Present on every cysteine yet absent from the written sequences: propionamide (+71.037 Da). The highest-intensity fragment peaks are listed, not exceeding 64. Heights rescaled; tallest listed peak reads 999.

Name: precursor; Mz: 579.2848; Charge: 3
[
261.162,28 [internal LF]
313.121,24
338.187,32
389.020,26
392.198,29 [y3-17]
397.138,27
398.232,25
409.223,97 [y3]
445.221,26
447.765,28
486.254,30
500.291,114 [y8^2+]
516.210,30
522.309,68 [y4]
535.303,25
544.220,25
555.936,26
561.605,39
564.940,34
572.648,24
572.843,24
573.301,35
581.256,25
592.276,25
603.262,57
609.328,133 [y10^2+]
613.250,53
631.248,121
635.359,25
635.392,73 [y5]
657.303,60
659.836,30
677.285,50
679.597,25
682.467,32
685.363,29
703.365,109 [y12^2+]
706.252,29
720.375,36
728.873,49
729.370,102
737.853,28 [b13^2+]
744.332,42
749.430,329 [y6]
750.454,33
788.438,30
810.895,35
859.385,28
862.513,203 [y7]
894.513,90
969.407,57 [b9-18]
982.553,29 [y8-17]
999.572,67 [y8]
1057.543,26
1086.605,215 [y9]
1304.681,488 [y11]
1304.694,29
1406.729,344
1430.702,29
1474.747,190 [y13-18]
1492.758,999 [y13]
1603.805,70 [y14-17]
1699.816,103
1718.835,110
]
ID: DQSTSMSHINLLFSR - almost certain, 99%
PTMs: none
Chemical formula: C73H118N22O25S
Calculated mass: 1734.8359 Da
Cleavages seen: 12 of 14
Protein: Protein FAM171A1 (FAM171A1, Q5VUB5)
Position in protein: 354-368
Organism: Homo sapiens
Order not shown by the fragments: D1-Q2, S14-R15

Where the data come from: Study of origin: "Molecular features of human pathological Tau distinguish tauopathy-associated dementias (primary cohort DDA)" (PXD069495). The sample material stems from Homo sapiens. Sample conditions: material: cerebral cortex; clinical group: chronic traumatic encephalopathy; extract: sarkosyl-insoluble fraction. The digestion used trypsin. The measurements were made on timsTOF Pro.